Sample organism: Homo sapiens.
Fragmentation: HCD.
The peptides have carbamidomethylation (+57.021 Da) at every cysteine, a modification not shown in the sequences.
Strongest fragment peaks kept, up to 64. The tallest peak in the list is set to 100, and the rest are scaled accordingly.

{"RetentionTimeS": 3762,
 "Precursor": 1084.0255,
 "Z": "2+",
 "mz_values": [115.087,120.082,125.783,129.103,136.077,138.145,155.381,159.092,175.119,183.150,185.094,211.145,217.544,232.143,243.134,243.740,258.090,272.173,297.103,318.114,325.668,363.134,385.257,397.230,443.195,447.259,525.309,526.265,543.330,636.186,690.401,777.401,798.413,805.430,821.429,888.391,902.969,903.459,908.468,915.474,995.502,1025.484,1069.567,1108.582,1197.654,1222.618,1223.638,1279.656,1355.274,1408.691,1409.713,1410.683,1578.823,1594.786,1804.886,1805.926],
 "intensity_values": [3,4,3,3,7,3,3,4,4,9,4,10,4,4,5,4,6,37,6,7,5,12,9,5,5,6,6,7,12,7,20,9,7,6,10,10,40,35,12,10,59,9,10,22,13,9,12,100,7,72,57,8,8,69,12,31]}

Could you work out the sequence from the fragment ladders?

The precursor appears at m/z 1084.0255 with charge 2+; its neutral mass is 2166.036 Da.

From the C-terminus, the y series, with water plus one proton (19.018) as its origin:
y1 175.119: +156.101 = R
y2 272.173: +97.054 = P
y3 385.257: +113.084 = L/I
y5 543.330: +158.073 = a gap that fits A + S, or G + T (order open)
y6 690.401: +147.071 = F
y7 821.429: +131.028 = M
y8 908.468: +87.039 = S
y9 995.502: +87.034 = S
y10 1108.582: +113.080 = L/I
y11 1222.618: +114.036 = N
y12 1279.656: +57.038 = G
y13 1408.691: +129.035 = E
y14 1594.786: +186.095 = W
MH+ exceeds the last y ion by 572.26, corresponding to a stretch of undetermined residues

We read the b series from the N-terminus, starting from a proton (1.007):
b ion 363.134: +362.127 = a stretch of undetermined residues
b ion 888.391: +525.257 = a stretch of undetermined residues

b 363.134 plus y 1594.786 differs from the neutral mass plus two protons by 210.13 = a gap that fits L/I + P (order open)

Result: <gap 362.127><gap 210.13>WEGNLSSMF<gap 158.073>LPR, incomplete where a mass is shown. L is written for L/I.

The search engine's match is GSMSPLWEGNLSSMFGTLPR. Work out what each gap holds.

362.127 Da is GSMS, whose residues add up to 362.126.
210.13 Da is PL, whose residues add up to 210.137.
158.073 Da is GT, whose residues add up to 158.069.
Peptide mass: 2166.024 Da (calculated).

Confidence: confident, 99%
Matched peaks:
120.082	imm. F
159.092	imm. W
175.119	y1
183.150	int PL-CO
185.094	int SP
211.145	int PL
258.090	b3-H2O
272.173	y2
363.134	b4
385.257	y3
525.309	y5-H2O
526.265	int PLWE
543.330	y5
690.401	y6
821.429	y7
888.391	b8
902.969	y16^2
908.468	y8
995.502	y9
1108.582	y10
1222.618	y11
1279.656	y12
1408.691	y13
1594.786	y14
1804.886	y16